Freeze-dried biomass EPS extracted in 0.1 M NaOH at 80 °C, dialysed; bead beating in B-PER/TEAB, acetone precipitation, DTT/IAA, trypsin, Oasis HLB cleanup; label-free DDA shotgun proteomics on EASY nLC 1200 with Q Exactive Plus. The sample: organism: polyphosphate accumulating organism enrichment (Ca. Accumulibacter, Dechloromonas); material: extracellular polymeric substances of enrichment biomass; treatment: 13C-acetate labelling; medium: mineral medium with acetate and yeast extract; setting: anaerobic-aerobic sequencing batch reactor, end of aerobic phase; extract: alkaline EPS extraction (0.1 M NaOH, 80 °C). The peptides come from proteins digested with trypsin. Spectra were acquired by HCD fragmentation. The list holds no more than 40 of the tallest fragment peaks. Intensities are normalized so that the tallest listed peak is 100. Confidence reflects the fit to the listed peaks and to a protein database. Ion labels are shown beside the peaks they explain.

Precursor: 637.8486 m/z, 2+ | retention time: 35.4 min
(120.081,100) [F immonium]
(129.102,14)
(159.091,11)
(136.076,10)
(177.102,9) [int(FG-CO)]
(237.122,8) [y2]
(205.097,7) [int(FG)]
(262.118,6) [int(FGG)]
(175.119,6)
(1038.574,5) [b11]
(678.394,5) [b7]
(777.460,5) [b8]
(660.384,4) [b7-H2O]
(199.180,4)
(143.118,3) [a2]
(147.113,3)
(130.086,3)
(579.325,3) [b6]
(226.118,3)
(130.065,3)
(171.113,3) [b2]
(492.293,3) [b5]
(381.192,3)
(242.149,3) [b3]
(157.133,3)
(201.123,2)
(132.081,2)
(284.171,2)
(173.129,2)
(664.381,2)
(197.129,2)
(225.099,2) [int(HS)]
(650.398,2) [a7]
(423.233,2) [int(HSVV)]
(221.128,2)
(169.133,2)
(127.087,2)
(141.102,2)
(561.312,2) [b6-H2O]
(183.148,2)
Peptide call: IGAIHSVVFGGFA [99%]
Modifications: none; Formula: C61H91N15O15; Theoretical neutral mass: 1273.6819 Da; Share of listed intensity explained: 67%; Order taken from the database: I1-G2, I4-H5, F9-G11, F12-A13